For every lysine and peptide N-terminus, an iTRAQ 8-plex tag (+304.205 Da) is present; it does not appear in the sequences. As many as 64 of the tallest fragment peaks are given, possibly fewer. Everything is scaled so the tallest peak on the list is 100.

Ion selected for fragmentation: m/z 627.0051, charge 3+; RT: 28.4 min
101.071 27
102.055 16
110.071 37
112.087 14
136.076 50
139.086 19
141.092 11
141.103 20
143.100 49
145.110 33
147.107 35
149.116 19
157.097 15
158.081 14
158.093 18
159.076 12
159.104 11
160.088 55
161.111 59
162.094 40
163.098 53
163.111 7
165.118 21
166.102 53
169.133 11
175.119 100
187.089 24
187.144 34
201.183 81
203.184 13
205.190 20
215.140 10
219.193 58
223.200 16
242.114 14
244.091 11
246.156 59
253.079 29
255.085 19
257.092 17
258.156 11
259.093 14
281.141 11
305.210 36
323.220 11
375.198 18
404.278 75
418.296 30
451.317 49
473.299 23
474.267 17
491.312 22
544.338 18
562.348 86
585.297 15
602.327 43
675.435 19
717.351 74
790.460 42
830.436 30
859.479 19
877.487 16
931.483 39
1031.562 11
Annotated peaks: 101.071 = immonium Q; 102.055 = immonium E; 112.087 = immonium R-NH3; 158.093 = y1-NH3; 175.119 = y1; 246.156 = y2; 305.210 = cleaved tag; 375.198 = y3; 404.278 = b1; 473.299 = b2-H2O; 474.267 = y4; 491.312 = b2; 544.338 = b3-H2O; 562.348 = b3; 585.297 = y5-NH3; 602.327 = y5; 675.435 = b4; 717.351 = y6; 790.460 = b5; 830.436 = y7; 859.479 = b6-H2O; 877.487 = b6; 931.483 = y8; 1031.562 = b8-H2O
Putative IDs:
1. VSALDSATLDQVEAR (0.99)
Modifications: only the fixed ones; Elemental formula: C72[13C]7H135N22[15N]O29; Calculated mass: 1878.0001 Da; Intensity explained: 43%; Bonds covered: 14 of 14; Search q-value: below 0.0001; Order not shown by the fragments: none

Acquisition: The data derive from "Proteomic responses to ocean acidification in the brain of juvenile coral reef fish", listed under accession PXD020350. Origin (species): Acanthochromis polyacanthus. Conditions of this sample: material: whole brain; time: juvenile, 5 weeks old; extract: protein, tryptic peptides, SCX fractionated; mixed channels: control and elevated CO2 (short-term, long-term, inter-generational) for sensitive and tolerant parental phenotypes. Digestion was done with trypsin. Analysis was carried out on Q Exactive HF.